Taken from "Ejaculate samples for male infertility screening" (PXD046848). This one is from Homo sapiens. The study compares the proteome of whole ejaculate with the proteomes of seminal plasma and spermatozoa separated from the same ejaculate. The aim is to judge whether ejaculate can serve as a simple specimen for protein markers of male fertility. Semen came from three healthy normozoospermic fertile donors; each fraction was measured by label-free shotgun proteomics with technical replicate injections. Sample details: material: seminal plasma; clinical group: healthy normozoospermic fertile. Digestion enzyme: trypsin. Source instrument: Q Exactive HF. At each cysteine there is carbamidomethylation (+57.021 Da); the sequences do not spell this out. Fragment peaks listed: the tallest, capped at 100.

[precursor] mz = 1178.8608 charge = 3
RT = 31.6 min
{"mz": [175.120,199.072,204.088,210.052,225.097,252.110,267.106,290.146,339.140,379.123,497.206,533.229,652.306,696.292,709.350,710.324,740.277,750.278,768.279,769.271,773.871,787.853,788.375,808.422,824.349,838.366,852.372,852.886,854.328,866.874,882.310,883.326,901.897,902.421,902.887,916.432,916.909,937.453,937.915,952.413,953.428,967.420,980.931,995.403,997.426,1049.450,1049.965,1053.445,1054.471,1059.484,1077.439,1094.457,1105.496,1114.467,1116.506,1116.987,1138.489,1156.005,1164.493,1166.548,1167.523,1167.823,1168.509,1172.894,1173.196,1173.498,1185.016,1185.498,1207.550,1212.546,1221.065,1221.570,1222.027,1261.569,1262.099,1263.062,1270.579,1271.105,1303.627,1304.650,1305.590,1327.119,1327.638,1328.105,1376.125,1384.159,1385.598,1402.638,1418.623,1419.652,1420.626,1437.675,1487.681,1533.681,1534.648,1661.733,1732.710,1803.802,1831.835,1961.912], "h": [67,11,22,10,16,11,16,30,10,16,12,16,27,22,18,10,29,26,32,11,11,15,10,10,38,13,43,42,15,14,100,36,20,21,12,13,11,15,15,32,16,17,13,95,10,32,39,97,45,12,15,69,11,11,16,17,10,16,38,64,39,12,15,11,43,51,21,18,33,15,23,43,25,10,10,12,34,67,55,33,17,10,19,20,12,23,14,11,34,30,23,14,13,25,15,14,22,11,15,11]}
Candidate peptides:
#1 [-17.0265]-QESSESHNIVITEHEVAQDDHLTQQYNEDR	near certain
Modified residues: cyclisation to pyroglutamate on the N-terminus; Formula: C146H220N44O59; Backbone bonds with an ion: 21 of 29; Protein match: Semenogelin-2 (SEMG2, Q02383); Location: 548-577; Organism: Homo sapiens; Residues whose order the peaks leave open: Q1-H7, T12-E13, N27-E28
Matched peaks:
175.120 → y1
290.146 → y2
533.229 → y4
696.292 → y5
824.349 → y6
952.413 → y7
1053.445 → y8
1166.548 → y9
1303.627 → y10
652.306 → y10²⁺
1418.623 → y11
1533.681 → y12
1661.733 → y13
866.874 → y14²⁺
1831.835 → y15
980.931 → y16²⁺
1049.450 → y17²⁺
1164.493 → y19²⁺
1221.065 → y20²⁺
1270.579 → y21²⁺
1327.119 → y22²⁺
1384.159 → y23²⁺
768.279 → b7
882.310 → b8
995.403 → b9
1094.457 → b10
1207.550 → b11
1437.675 → b13
787.853 → b14²⁺
852.372 → b15²⁺
901.897 → b16²⁺
1116.506 → b20²⁺
1185.016 → b21²⁺
1156.005 → y19-NH3²⁺
1212.546 → y20-NH3²⁺
1261.569 → y21-H2O²⁺
1487.681 → y25-NH3²⁺
750.278 → b7-H2O
1077.439 → b10-NH3
1419.652 → b13-H2O
1420.626 → b13-NH3
710.324 → b13-H2O²⁺
1049.965 → b19-H2O²⁺
740.277 → a7
854.328 → a8
1173.196 → precursor-NH3³⁺
225.097 → int(SH)
252.110 → int(HN)
267.106 → int(EH)
339.140 → int(SHN)
1221.570 → y20²⁺ 13C